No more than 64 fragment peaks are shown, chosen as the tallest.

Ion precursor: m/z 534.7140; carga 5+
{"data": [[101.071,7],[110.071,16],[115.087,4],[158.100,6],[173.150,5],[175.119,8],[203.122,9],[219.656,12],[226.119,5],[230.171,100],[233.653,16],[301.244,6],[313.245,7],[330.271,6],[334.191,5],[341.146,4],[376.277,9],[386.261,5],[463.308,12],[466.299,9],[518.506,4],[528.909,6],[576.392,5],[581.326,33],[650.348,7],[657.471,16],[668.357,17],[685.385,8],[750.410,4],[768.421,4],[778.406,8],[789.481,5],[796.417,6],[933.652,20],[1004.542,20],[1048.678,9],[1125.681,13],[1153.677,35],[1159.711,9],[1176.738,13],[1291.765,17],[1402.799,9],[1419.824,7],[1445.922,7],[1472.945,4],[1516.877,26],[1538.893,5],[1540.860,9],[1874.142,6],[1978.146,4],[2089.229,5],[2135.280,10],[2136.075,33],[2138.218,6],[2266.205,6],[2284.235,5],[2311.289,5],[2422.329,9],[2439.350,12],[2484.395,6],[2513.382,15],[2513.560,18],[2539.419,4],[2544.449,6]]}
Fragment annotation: 101.071 = Q immonium; 110.071 = H immonium; 226.119 = int(PQ); 230.171 = intact tag; 233.653 = b2(2+); 301.244 = a1; 341.146 = int(PQD); 376.277 = y1; 463.308 = y2; 466.299 = b2; 576.392 = y3; 581.326 = b3; 650.348 = b4-H2O; 668.357 = b4; 768.421 = a5; 778.406 = b5-H2O; 796.417 = b5; 933.652 = y4; 1048.678 = y5; 1125.681 = a6; 1153.677 = b6; 1159.711 = y6-NH3; 1176.738 = y6; 1291.765 = y7; 1402.799 = y8-NH3; 1419.824 = y8; 1516.877 = y9; 1874.142 = y10; 2089.229 = y12
Interpretation: [TMT6plex]-VHDSQK[TMT6plex]PQDQDK[TMT6plex]LSK[TMT6plex] (0.99)
Chemical formula: C105[13C]16H201N27[15N]4O35
Calculated mass: 2668.5320 Da
Precursor error: +0.6 ppm
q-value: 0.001
Protein: Cap-specific mRNA (nucleoside-2'-O-)-methyltransferase 1 (CMTR1, Q8N1G2)
Protein positions: 809-823
Organism: Homo sapiens
Precursor neutral mass: 2668.534 Da
Order not shown by the fragments: V1-H2

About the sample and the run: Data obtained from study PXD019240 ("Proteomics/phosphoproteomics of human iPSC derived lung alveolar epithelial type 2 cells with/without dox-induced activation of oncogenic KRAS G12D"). This sample is of Homo sapiens origin. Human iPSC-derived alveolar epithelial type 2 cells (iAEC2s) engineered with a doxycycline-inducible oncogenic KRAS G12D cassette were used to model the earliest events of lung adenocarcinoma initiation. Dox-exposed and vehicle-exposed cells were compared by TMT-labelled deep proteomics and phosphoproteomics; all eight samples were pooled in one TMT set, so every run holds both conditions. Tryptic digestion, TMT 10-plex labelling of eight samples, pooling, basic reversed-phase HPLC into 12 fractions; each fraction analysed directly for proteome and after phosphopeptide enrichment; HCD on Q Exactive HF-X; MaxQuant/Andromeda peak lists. Conditions of this sample: strain: iPSC line with NKX2-1 GFP and SFTPC tdTomato reporters; material: iPSC-derived alveolar epithelial type 2 cells; genotype: doxycycline-inducible KRAS G12D in AAVS1; extract: whole proteome; tmt mix: doxycycline vs vehicle. The digestion used trypsin. Note that the instrument was Q Exactive HF-X. Fragment peaks have been charge-reduced to 1+ wherever their charge could be determined.